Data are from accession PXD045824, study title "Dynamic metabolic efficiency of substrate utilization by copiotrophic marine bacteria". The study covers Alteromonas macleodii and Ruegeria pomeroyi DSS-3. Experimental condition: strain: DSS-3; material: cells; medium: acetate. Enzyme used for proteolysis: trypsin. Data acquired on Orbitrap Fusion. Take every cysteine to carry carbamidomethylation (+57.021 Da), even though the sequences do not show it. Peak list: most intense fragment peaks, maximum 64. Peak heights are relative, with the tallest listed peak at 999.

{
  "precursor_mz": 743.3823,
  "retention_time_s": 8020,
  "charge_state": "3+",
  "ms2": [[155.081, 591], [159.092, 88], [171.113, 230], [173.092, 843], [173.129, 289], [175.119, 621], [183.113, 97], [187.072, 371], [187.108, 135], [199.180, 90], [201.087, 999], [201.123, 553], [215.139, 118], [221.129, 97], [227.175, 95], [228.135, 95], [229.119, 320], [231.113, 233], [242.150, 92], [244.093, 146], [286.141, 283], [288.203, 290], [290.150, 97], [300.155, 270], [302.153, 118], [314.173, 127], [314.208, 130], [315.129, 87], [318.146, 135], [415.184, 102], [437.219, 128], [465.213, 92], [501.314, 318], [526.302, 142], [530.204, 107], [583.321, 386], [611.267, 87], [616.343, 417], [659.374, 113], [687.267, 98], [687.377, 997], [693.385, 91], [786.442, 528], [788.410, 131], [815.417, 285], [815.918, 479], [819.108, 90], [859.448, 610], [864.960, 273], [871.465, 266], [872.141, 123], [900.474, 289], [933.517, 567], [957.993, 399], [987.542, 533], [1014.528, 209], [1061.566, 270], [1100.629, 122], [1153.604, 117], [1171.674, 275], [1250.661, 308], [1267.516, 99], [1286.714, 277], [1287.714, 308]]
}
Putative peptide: AELDAVEDVDALKAEIEELR 99%
Error: +1.4 ppm
Cleavages seen: 15 of 19
Source protein: WHEP-TRS domain-containing protein (SPO1866, Q5LSA2)
Stretches of unproven order: A1-E2, E7-D8, I16-E18
Matched peaks:
- 173.09: a2
- 175.12: y1
- 201.09: b2
- 286.14: internal-DAV
- 288.20: y2
- 300.16: internal-LDA
- 314.17: b3
- 415.18: internal-DAVE
- 659.37: y5
- 693.39: y12++
- 788.41: y6
- 815.42: y14++
- 815.92: y14++ iso1
- 859.45: y7
- 864.96: y15++
- 900.47: y16++
- 957.99: y17++
- 987.54: y8
- 1014.53: y18++
- 1100.63: y9
- 1171.67: y10
- 1286.71: y11
- 1287.71: y11 iso1
Probable co-eluting peptide: FTAYSDFFPGYFVADQVVR, charge 3, m/z 743.69; its peaks: y4 501.31, y5 616.34, y6 687.38, y7 786.44, y8 933.52, y10 1153.60, y11 1250.66